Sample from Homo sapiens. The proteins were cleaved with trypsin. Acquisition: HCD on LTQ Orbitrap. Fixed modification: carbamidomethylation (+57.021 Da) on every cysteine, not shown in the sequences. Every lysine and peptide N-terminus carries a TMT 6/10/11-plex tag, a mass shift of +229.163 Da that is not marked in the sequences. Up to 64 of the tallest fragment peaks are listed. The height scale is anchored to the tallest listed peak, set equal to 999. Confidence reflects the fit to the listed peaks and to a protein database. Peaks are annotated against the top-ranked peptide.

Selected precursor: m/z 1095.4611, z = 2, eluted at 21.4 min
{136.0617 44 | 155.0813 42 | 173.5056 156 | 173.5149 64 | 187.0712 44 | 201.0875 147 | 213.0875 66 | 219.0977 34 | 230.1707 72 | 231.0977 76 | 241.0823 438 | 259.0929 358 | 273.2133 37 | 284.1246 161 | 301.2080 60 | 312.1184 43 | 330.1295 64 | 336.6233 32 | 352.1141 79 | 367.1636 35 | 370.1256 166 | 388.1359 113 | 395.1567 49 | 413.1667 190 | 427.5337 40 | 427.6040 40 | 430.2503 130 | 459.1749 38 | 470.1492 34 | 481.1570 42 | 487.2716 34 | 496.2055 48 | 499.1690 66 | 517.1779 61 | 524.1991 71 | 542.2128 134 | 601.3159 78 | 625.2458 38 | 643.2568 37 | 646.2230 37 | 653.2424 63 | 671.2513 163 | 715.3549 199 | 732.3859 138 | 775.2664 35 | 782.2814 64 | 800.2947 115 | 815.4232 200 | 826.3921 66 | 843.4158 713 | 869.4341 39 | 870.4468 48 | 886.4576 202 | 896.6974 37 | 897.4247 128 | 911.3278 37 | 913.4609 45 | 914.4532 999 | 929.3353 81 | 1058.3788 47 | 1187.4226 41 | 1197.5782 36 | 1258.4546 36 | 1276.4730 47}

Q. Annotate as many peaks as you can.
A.
219.0977  y2
1276.4730  y11
301.2080  b1
430.2503  b2
487.2716  b3
601.3159  b4
715.3549  b5
843.4158  b6
914.4532  b7
1197.5782  b10
201.0875  y2-H2O
330.1295  y3-H2O
459.1749  y4-H2O
1258.4546  y11-H2O
826.3921  b6-NH3
897.4247  b7-NH3
273.2133  a1
815.4232  a6
886.4576  a7
155.0813  internal PG
187.0712  internal EG
231.0977  internal EE-CO
241.0823  internal EE-H2O
259.0929  internal EE
284.1246  internal PGE
370.1256  internal EEE-H2O
388.1359  internal EEE
413.1667  internal PGEE
517.1779  internal EEEE
542.2128  internal PGEEE
671.2513  internal PGEEEE
230.1707  tag ion

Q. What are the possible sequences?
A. AEGNNQAPGEEEEEEEEA (confidence 99%)